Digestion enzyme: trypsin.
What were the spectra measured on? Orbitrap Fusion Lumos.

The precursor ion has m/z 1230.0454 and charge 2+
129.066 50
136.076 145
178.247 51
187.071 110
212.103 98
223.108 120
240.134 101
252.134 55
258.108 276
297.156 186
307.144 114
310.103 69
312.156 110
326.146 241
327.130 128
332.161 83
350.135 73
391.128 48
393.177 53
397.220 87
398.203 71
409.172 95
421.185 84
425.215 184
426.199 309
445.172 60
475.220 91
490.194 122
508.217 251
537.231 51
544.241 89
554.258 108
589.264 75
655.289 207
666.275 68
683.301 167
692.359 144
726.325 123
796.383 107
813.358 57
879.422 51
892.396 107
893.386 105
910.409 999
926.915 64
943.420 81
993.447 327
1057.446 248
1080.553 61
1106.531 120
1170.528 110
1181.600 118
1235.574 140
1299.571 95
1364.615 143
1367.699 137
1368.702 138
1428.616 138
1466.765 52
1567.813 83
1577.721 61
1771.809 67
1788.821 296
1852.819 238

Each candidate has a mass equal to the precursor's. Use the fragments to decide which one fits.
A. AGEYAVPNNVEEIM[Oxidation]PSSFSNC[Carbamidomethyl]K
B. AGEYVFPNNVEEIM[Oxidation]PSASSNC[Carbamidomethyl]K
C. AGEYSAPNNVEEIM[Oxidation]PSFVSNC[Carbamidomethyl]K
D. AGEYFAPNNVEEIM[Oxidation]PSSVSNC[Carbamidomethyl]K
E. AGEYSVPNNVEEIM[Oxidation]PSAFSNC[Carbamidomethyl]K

E: AGEYSVPNNVEEIM[Oxidation]PSAFSNC[Carbamidomethyl]K. Count of matched b and y ions: 6 for A, 6 for B, 7 for C, 6 for D and 15 for E.

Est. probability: 99%
Fragment matches:
  910.409 y8
  993.447 y9-64
  1788.821 y16-64
  258.108 b3
  508.217 y4
  1057.446 y9
  326.146 internal-PNN
  1852.819 y16
  655.289 y5
  425.215 internal-VPNN
  683.301 internal-PNNVEE
  136.076 Imm-Y
  1364.615 y12-64
  1235.574 y11-64
  1428.616 y12
  726.325 y6
  490.194 b5-18
  1106.531 y10-64
  307.144 y2
  1170.528 y10
  187.071 internal-GE
  554.258 internal-PNNVE
  892.396 y8-18
  893.386 y8-17
  212.103 internal-PN
  1299.571 y11
  421.185 y3
  589.264 b6-18
  350.135 internal-GEY
  398.203 internal-SVPN
  926.915 y16^2
  1577.721 y14-64
  813.358 y7
  393.177 internal-SAFS
  129.066 b2
Likely also present: MSGDLSSNVTVSVTSSTISSNVASK (2+, m/z 1229.60): b4 391.128, y7 692.359, y11 1080.553, y12 1181.600, y14 1367.699, y15 1466.765, y16 1567.813